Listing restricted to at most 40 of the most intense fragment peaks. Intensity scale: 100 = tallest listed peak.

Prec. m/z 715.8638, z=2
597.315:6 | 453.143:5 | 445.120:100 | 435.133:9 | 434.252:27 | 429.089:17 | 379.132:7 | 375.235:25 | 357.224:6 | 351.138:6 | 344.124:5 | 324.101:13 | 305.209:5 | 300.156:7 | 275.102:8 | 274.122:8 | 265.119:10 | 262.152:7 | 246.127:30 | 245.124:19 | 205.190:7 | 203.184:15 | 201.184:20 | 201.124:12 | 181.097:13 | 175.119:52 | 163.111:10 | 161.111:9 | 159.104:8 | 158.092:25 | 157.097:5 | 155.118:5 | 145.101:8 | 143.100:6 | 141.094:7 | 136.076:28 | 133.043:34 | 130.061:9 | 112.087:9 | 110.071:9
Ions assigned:
175.119  y1 +R
262.152  y2 +S
375.235  y3 +L
434.252  b1 +[+304.2054]-E
597.315  b2 +Y
158.092  y1-NH3
245.124  y2-NH3
357.224  y3-H2O
300.156  internal IAD
112.087  Imm-R-NH3
133.043  Imm-C(cam)
136.076  Imm-Y
305.209  intact tag
Proposed peptide: [+304.2054]-EYC[+57.0215]IADLSR
Estimated probability: 0.90
Other contenders: [+304.2054]-ESGWEYISR, probability 0.05
The evidence is split between these peptides.
Modifications: an iTRAQ 8-plex tag on the N-terminus and carbamidomethylation on C3; Theoretical neutral mass: 1429.7178 Da; Error: -3.3 ppm; Bonds covered: 5 of 8; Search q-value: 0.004; Source protein: Protein FRA10AC1 homolog (Fra10ac1, Q5FVF1); Order taken from the database: C3-D6

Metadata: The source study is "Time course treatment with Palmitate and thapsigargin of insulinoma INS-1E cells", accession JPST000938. Sample origin: Rattus rattus. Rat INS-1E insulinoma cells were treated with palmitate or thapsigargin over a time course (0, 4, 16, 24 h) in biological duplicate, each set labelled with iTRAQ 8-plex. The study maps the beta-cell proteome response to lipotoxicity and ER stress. Sample details: material: INS-1E insulinoma cells; strain: INS-1E. Digestion protease: trypsin. Fragment spectra were generated by HCD and measured on LTQ Orbitrap Velos.